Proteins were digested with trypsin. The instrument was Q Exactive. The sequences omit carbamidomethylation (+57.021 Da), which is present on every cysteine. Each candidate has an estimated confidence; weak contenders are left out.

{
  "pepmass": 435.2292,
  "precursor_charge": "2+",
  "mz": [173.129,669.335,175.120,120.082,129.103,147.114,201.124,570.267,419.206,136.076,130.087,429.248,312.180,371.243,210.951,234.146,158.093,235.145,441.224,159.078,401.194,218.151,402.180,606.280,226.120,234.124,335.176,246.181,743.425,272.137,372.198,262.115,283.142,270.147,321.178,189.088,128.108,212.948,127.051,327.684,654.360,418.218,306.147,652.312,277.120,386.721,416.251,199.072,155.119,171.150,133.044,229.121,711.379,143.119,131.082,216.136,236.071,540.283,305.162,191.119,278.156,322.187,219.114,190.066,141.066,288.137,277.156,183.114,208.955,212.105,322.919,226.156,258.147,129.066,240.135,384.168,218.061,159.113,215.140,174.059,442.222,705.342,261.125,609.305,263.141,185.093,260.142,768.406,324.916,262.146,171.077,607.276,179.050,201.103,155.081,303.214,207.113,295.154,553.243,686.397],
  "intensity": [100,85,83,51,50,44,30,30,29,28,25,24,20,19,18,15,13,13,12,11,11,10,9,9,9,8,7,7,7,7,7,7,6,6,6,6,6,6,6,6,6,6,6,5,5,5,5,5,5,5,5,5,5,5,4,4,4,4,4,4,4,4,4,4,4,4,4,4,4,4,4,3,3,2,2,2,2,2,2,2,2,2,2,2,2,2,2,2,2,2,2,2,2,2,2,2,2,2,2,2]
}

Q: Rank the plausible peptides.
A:
  TVVEEHR, 99%

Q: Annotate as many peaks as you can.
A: 175.12 -> y1, 312.18 -> y2, 441.22 -> y3, 570.27 -> y4, 669.34 -> y5, 768.41 -> y6, 201.12 -> b2, 158.09 -> y1-NH3, 295.15 -> y2-NH3, 553.24 -> y4-NH3, 652.31 -> y5-NH3, 183.11 -> b2-H2O, 173.13 -> a2

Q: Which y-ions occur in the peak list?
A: y1, y2, y3, y4, y5 and y6.